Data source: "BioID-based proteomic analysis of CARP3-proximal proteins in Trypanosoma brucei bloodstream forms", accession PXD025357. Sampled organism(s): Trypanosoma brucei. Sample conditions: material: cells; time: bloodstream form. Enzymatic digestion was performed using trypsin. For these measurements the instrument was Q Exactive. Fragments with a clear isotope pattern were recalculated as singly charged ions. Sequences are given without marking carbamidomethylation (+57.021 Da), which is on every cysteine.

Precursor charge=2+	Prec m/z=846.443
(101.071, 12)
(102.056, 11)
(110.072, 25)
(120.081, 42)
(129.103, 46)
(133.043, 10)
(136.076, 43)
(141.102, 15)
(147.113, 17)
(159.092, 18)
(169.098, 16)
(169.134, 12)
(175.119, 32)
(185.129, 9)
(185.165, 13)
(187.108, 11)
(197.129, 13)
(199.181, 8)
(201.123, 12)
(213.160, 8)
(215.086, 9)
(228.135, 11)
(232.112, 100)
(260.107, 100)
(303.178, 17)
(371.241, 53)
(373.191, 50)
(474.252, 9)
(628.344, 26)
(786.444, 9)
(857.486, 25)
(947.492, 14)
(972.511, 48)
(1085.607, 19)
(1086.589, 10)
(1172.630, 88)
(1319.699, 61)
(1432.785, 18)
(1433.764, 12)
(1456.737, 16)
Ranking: {"CVLFSLDATNTVPVR": 0.99}
Backbone bonds with an ion: 9 of 14
Measured neutral mass: 1690.871 Da
Interpreted peaks:
232.112  a2
260.107  b2
1172.630  y11
1319.699  y12
371.241  y3
373.191  b3
972.511  y9
120.081  Imm-F
175.119  y1
857.486  y8
1085.607  y10
1432.785  y13
197.129  int VP
185.165  int VL-CO
169.134  int VP-CO
201.123  int SL
133.043  a1
786.444  y7
213.160  int VL